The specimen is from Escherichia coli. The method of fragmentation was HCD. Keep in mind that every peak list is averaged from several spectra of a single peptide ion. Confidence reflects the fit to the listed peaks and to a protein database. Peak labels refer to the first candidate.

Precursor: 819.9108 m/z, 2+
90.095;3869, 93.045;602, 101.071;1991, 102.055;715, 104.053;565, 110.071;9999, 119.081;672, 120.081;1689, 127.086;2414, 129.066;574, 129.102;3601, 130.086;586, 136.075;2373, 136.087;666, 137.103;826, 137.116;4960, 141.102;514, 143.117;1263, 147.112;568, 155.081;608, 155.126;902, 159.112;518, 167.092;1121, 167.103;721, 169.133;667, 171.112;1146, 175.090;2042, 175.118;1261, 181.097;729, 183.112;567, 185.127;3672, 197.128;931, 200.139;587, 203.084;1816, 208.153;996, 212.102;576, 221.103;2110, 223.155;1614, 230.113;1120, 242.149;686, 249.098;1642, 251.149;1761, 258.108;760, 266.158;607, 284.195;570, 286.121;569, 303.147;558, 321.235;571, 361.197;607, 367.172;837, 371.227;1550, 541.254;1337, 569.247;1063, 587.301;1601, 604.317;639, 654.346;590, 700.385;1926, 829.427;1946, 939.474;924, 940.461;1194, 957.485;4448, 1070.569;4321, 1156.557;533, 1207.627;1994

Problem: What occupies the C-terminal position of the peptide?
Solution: R, arginine.

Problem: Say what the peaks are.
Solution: 101.071 -> imm Q; 102.055 -> imm E; 104.053 -> imm M; 110.071 -> imm H; 175.090 -> a2; 185.127 -> y1; 203.084 -> b2; 212.102 -> internal TQ-H2O; 223.155 -> internal HL-CO; 230.113 -> internal TQ; 242.149 -> internal LQ; 251.149 -> internal HL; 258.108 -> internal QE; 284.195 -> y2; 286.121 -> b3-H2O; 367.172 -> internal TQH; 371.227 -> y3; 541.254 -> a5; 569.247 -> b5; 587.301 -> y5; 604.317 -> y10^2; 700.385 -> y6; 829.427 -> y7; 939.474 -> y8-H2O; 940.461 -> y8-NH3; 957.485 -> y8; 1070.569 -> y9; 1207.627 -> y10

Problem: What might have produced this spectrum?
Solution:
* AMTQHLQEISESVR[Label:13C(6)15N(4)]	99%

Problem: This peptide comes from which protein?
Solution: HTH-type transcriptional repressor RspR (rspR, P0ACM2), residues 202 to 215.